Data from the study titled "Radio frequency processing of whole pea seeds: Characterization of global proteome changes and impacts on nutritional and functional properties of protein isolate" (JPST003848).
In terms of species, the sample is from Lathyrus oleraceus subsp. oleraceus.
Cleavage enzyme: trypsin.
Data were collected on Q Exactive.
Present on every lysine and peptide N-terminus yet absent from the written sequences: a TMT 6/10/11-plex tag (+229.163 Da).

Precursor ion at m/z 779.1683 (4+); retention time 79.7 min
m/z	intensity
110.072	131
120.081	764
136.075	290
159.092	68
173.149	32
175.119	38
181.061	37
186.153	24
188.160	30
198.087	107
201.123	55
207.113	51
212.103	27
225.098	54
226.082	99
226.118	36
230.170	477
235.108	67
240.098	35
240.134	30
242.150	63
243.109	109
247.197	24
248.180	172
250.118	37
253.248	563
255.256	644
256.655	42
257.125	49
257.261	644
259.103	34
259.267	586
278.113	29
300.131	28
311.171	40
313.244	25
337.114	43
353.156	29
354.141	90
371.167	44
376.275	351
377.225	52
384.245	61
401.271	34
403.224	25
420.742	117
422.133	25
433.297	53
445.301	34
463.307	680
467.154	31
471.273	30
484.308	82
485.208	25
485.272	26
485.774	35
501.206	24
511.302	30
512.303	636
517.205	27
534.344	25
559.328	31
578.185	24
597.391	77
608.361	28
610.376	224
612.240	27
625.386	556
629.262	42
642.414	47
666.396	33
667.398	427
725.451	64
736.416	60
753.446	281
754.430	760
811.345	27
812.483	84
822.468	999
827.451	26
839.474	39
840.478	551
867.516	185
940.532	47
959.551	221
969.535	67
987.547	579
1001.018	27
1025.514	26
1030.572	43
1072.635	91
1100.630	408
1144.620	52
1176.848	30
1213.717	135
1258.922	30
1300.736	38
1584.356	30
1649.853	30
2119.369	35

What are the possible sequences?
PGQLQSFLLSGNQNQQNYLSGFSK
Assignment confidence: firm, 99%

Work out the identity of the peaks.
120.081: immonium F
136.075: immonium Y
201.123: int(LS)
207.113: int(SF-CO)
230.170: intact tag
235.108: int(SF)
242.150: int(QL)
243.109: int(NQ)
250.118: int(NY-CO)
257.125: int(QQ)
259.103: int(SGN)
278.113: int(NY)
300.131: int(GNQ)
371.167: int(QNQ)
376.275: y1
384.245: b2
445.301: y2-H2O
463.307: y2
484.308: a3
485.208: int(NQNQ)
512.303: b3
597.391: a4
608.361: b4-NH3
610.376: y3
625.386: b4
667.398: y4
725.451: a5
736.416: b5-NH3
753.446: b5
754.430: y5
812.483: a6
822.468: b6-H2O
840.478: b6
867.516: y6
959.551: a7
969.535: b7-H2O
987.547: b7
1030.572: y7
1072.635: a8
1100.630: b8
1144.620: y8
1213.717: b9
1300.736: b10

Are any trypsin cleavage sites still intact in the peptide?
Zero.

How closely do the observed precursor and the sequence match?
Theoretical m/z 779.1660; mass error +3.0 ppm.

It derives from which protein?
Vicilin (P13918, Pisum sativum), residues 156 to 179 (shared; other genes: 1).

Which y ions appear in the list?
y1, y2, y3, y4, y5, y6, y7 and y8.